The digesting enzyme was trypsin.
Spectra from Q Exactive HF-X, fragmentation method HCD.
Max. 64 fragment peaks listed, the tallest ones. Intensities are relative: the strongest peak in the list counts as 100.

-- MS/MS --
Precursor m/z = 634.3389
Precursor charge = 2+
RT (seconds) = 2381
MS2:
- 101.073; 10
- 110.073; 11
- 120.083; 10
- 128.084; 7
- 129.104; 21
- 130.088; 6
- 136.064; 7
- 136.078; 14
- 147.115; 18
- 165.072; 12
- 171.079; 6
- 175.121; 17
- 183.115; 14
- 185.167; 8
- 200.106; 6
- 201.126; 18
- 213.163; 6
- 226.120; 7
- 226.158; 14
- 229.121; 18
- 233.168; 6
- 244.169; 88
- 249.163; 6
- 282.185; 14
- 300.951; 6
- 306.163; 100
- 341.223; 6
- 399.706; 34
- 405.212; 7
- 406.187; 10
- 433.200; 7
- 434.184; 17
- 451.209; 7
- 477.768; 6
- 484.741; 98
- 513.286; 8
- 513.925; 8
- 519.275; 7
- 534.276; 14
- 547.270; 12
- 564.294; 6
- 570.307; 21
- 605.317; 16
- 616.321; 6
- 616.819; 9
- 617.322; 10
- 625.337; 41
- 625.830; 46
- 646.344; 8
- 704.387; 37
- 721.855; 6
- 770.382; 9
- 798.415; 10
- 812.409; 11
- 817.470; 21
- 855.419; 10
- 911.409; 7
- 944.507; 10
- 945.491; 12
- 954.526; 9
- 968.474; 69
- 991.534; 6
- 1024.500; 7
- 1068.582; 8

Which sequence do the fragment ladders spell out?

A neutral mass of 1266.663 Da follows from the precursor at m/z 634.3389 with charge 2+.

The y-ion series, read from the C-terminus, with a start of 19.018 (water plus a proton):
y1 175.121: +156.103 = R
y2 306.163: +131.042 = M
y4 534.276: +228.113 = maybe D + L/I, or E + V, or M + P; order not shown
y5 605.317: +71.041 = A
y6 704.387: +99.070 = V
y7 817.470: +113.083 = L/I
y8 954.526: +137.056 = H
y9 1068.582: +114.056 = N
From the final y ion to the whole peptide (MH+): 199.09 = maybe A + Q; order not shown

b fragments, read from the N-terminus, starting with one proton (1.007):
b2 200.106: +199.099 = maybe A + Q; order not shown
b4 451.209: +251.103 = maybe H + N; order not shown
b5 564.294: +113.085 = L/I

From these steps alone: <gap 199.099>NHLVA<gap 228.113>MR. Mass does not tell L from I, so L stands for either.

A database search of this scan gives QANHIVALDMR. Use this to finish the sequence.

Gap 199.099 -> QA (199.096)
Gap 228.113 -> LD (228.111)
Total: 1266.650 Da calculated, 1266.663 Da from the precursor.

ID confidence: 0.99
Marked peaks:
101.073  a1
110.073  imm. H
175.121  y1
185.167  internal-IV-CO
200.106  b2
201.126  internal-LD-CO
213.163  internal-IV
229.121  internal-LD
306.163  y2
433.200  b4-H2O
434.184  b4-NH3
451.209  b4
477.768  y8++
534.276  y4
547.270  b5-NH3
564.294  b5
570.307  y10++
605.317  y5
625.337  parent-H2O++
625.830  parent-NH3++
646.344  b6-NH3
704.387  y6
817.470  y7
944.507  b9-H2O
945.491  b9-NH3
954.526  y8
1068.582  y9